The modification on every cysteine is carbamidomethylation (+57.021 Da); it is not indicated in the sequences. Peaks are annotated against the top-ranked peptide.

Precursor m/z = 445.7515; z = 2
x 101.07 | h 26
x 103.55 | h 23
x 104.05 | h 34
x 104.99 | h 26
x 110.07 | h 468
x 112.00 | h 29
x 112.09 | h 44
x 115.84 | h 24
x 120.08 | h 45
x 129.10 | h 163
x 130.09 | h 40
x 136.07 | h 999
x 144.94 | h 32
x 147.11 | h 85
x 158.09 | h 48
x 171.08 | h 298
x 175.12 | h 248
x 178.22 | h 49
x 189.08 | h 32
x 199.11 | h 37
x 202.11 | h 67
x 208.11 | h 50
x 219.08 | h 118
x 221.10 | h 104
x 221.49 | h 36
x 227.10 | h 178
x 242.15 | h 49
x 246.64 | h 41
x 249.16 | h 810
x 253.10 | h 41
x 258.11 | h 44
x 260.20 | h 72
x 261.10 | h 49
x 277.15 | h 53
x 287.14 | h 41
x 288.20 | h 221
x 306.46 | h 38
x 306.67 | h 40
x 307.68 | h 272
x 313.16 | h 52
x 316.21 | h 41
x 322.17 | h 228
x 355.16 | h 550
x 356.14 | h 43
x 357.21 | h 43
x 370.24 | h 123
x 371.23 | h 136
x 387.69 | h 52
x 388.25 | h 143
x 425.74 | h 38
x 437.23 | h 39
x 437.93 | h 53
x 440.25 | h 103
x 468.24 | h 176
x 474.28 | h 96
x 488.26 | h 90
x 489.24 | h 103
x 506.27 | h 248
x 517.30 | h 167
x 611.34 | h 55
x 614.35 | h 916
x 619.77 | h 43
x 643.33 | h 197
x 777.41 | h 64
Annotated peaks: 147.11 (y1 +K), 260.20 (y2 +L), 388.25 (y3 +Q), 517.30 (y4 +E), 614.35 (y5 +P), 307.68 (y5 2+), 777.41 (y6 +Y), 277.15 (b2 +IY), 129.10 (y1-H2O), 130.09 (y1-NH3), 370.24 (y3-H2O), 371.23 (y3-NH3), 249.16 (a2), 199.11 (int PE-CO), 227.10 (int PE), 242.15 (int QL), 258.11 (int EQ), 355.16 (int PEQ), 468.24 (int PEQL), 101.07 (imm(Q)), 136.07 (imm(Y))
Rank 1: IYPEQLK, secure, 99%
Modified residues: none | Molecular formula: C42H67N9O12 | Monoisotopic mass: 889.4909 Da | Intensity explained: 58% | Protein match: Candidate deacetylase Carbohydrate esterase family 14 (Fjoh_2961, A5FFN5) | Protein positions: 190-196 | Precursor neutral mass: 889.488 Da | Order not shown by the fragments: none

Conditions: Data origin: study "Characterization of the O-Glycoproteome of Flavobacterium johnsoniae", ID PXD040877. Biological source: Flavobacterium johnsoniae UW101. The peptides result from digestion with trypsin. Spectrometer: Orbitrap Fusion Lumos.